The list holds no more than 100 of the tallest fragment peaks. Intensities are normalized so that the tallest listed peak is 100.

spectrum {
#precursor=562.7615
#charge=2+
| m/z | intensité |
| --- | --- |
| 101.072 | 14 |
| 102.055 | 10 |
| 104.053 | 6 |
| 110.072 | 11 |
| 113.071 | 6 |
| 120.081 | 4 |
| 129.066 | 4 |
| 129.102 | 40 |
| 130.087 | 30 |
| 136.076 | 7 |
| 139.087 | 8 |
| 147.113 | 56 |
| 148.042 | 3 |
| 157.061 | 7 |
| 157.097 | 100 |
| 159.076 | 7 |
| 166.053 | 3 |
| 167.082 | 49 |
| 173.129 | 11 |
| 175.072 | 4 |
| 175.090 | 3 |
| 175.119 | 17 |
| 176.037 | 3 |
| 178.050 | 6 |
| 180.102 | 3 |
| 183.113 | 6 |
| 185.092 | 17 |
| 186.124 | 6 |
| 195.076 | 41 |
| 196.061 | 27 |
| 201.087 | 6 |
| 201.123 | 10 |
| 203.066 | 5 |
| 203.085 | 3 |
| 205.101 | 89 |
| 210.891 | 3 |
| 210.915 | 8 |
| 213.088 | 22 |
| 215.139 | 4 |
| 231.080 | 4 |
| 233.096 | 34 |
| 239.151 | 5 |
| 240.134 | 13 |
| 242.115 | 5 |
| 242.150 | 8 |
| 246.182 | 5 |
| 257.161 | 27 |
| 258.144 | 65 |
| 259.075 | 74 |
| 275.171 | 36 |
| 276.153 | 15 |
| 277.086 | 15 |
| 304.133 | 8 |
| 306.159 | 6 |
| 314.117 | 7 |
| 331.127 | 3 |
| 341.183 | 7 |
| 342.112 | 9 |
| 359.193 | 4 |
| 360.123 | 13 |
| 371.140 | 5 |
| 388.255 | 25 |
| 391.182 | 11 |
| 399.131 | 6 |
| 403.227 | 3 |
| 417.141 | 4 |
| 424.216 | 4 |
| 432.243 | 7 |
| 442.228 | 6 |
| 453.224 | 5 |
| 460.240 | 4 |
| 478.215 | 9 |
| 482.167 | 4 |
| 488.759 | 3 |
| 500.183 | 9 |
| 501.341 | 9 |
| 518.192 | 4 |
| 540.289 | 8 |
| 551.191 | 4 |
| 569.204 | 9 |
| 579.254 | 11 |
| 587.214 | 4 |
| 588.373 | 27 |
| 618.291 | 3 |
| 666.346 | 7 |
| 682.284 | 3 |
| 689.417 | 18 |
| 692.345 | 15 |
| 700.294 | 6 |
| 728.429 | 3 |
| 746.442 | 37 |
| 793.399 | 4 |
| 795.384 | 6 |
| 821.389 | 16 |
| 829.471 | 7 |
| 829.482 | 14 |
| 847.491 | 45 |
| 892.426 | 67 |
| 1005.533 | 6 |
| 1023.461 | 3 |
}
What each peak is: 147.11 -> y1 | 276.15 -> y2 | 391.18 -> y3 | 478.22 -> y4 | 692.35 -> y6 | 821.39 -> y7 | 892.43 -> y8 | 1023.46 -> y9 | 233.10 -> b2 | 304.13 -> b3 | 129.10 -> y1-H2O | 130.09 -> y1-NH3 | 258.14 -> y2-H2O | 205.10 -> a2 | 102.06 -> imm(E) | 104.05 -> imm(M)
Best match: TMAELTSDEK [99%]
Chemical formula: C45H77N11O20S; Theoretical neutral mass: 1123.5067 Da; Error: +1.5 ppm; Matched intensity: 32%; Backbone bonds with an ion: 8 of 9; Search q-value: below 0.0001; Taxon: Bacillus subtilis; Residues the ladder does not order: L5-T6

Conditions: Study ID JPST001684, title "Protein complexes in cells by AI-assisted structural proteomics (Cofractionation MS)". Sample organism: Bacillus subtilis subsp. subtilis str. 168. Enzyme used for proteolysis: trypsin. Run on Q Exactive.